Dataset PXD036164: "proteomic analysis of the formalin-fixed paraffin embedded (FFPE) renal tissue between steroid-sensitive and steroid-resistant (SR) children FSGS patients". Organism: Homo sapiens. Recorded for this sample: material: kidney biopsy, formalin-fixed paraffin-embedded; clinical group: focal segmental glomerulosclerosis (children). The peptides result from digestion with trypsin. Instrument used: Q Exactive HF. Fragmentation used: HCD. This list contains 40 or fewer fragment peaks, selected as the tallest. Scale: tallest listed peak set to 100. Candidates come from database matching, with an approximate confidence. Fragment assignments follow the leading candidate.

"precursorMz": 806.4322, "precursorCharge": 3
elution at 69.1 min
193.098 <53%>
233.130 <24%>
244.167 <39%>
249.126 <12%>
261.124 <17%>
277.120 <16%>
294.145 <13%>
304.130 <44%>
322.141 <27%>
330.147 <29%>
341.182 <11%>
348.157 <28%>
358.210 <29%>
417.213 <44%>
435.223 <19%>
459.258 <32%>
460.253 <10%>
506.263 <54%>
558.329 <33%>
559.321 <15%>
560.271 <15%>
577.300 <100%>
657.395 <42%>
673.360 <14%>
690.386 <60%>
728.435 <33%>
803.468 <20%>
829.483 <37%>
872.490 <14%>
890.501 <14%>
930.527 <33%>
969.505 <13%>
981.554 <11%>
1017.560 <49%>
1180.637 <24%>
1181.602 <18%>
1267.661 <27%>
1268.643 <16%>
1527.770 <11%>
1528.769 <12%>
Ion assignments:
mz,ion
244.167,y2 +PK
358.210,y3 +N
459.258,y4 +T
558.329,y5 +V
657.395,y6 +V
728.435,y7 +A
829.483,y8 +T
930.527,y9 +T
1017.560,y10 +S
1180.637,y11 +Y
1267.661,y12 +S
1527.770,y14 +PY
322.141,b2 +(+57.02)-YT
435.223,b3 +I
506.263,b4 +A
577.300,b5 +A
690.386,b6 +L
803.468,b7 +L
890.501,b8 +S
341.182,y3-NH3
304.130,b2-H2O
417.213,b3-H2O
872.490,b8-H2O
193.098,a1
294.145,a2
233.130,int(PY-CO)
261.124,int(PY)
330.147,int(SPY-H2O)
348.157,int(SPY)
1528.769,y14 iso1
Plausible peptides: {"(+57.02)-YTIAALLSPYSYSTTAVVTNPK": "favoured"}
Neutral mass: 2416.275 Da